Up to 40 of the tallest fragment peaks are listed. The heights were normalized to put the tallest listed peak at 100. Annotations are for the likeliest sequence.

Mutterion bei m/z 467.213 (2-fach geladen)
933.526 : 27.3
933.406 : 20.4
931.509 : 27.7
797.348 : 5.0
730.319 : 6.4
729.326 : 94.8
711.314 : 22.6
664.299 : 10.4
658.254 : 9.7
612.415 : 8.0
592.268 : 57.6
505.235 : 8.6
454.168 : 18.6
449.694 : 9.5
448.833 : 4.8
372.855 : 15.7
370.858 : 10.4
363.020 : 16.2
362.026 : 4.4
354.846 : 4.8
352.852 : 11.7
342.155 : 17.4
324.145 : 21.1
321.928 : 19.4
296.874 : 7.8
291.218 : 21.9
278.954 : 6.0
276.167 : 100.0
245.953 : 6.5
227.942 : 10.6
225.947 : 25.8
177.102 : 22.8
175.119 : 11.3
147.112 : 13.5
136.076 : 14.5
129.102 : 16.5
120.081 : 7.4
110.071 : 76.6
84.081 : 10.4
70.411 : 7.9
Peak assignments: y1 (175.119); y2 (276.167); y4 (505.235); y5 (592.268); y6 (729.326); b3 (342.155); b6 (658.254); y6-H2O (711.314); b3-H2O (324.145); a2 (177.102); int HSND (454.168); H immonium (110.071); F immonium (120.081)
Assignment: GFHSNDTR
Match confidence: 99%
Next best: none in contention
PTMs: none
Calculated mass: 932.4100 Da
Intensity explained: 58%
Neutral mass: 932.411 Da
Stretches of unproven order: G1-F2, N5-D6

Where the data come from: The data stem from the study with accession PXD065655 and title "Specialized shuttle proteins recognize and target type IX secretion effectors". Sample from Flavobacterium johnsoniae. Proteins were cut into peptides with trypsin. Analysis was carried out on Q Exactive Plus. Fragments with a clear isotope pattern were recalculated as singly charged ions.